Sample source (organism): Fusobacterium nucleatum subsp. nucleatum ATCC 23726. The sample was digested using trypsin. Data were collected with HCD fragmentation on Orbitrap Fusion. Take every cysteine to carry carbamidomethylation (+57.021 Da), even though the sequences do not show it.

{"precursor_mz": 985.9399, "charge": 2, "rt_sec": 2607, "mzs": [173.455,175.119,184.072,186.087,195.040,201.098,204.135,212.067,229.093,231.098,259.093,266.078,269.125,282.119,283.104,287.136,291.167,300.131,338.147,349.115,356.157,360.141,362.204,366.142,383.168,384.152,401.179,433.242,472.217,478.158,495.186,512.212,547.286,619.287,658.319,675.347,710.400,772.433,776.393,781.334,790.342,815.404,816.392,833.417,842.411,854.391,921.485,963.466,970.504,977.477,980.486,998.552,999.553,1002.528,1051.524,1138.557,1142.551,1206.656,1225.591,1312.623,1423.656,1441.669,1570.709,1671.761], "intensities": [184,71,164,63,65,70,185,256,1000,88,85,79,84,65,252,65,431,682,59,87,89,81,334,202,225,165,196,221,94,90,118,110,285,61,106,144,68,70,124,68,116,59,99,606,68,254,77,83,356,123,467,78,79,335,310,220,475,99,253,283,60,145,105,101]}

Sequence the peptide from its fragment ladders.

A precursor at m/z 985.9399 with charge 2+ means a neutral mass of 1969.865 Da.

y series, C-terminal residue first, counted from water plus a proton (19.018):
y2 204.135: +185.117 = a gap that could be G + K
y3 291.167: +87.032 = S
y4 362.204: +71.037 = A
y5 433.242: +71.038 = A
y6 547.286: +114.044 = N
y7 675.347: +128.061 = Q
y8 776.393: +101.046 = T
y9 833.417: +57.024 = G
y10 980.486: +147.069 = F
y11 1051.524: +71.038 = A
y12 1138.557: +87.033 = S
y13 1225.591: +87.034 = S
y14 1312.623: +87.032 = S
y15 1441.669: +129.046 = E
y16 1570.709: +129.040 = E
y17 1671.761: +101.052 = T
Delta mass, final y ion to intact peptide (MH+): 299.11 = residues left unassigned

b-ion ladder, read starting at the N-terminus, from a single proton (1.007):
b2 229.093: +228.086 = a gap that could be M + P, or N + N
b3 300.131: +71.038 = A
b4 401.179: +101.048 = T

From these steps alone: {228.086}ATEESSSAFGTQNAAS{185.117}.

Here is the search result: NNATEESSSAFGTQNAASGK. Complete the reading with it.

- NN: calculated 228.086, observed 228.086
- GK: calculated 185.116, observed 185.117
Calculated mass 1969.861 Da; observed 1969.865 Da.

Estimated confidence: 99%
Marked peaks: NA internal = 186.087; a2 = 201.098; y2 = 204.135; b2-NH3 = 212.067; b2 = 229.093; TE internal = 231.098; EE internal = 259.093; NAT-H2O internal = 269.125; b3-H2O = 282.119; b3-NH3 = 283.104; NAT internal = 287.136; y3 = 291.167; b3 = 300.131; TEE internal = 360.141; y4 = 362.204; b4-H2O = 383.168; b4-NH3 = 384.152; b4 = 401.179; y5 = 433.242; b5-H2O = 512.212; y6 = 547.286; y7-NH3 = 658.319; y7 = 675.347; y8 = 776.393; y9-H2O = 815.404; y9-NH3 = 816.392; y9 = 833.417; y10-NH3 = 963.466; y10 = 980.486; y11 = 1051.524; y12 = 1138.557; y13 = 1225.591; y14 = 1312.623; y15-H2O = 1423.656; y15 = 1441.669; y16 = 1570.709; y17 = 1671.761